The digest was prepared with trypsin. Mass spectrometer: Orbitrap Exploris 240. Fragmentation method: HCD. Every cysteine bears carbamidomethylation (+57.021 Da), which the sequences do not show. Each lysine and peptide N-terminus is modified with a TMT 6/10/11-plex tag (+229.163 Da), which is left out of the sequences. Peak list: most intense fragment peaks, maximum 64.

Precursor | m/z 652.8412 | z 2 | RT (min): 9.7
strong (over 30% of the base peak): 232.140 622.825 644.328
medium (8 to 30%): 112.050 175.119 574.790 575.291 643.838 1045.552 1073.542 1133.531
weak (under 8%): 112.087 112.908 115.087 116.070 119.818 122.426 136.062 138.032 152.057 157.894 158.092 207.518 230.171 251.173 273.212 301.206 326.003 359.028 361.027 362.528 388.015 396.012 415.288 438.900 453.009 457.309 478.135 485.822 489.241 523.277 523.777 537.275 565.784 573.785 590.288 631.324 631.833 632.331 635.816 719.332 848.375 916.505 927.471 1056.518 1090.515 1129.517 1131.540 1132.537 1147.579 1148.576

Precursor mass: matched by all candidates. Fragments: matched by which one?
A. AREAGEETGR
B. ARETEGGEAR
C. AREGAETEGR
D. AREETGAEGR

AREETGAEGR, labeled D.

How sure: 99%
Fragment assignments: 112.087 (imm. R-NH3); 158.092 (y1-NH3); 175.119 (y1); 230.171 (whole tag); 232.140 (y2); 273.212 (a1); 301.206 (b1); 457.309 (b2); 489.241 (y5); 537.275 (b8(2+)); 565.784 (b9(2+)); 590.288 (y6); 643.838 (parent-H2O(2+)); 644.328 (parent-NH3(2+)); 719.332 (y7); 848.375 (y8); 927.471 (b7-NH3); 1045.552 (a8); 1056.518 (b8-NH3); 1073.542 (b8)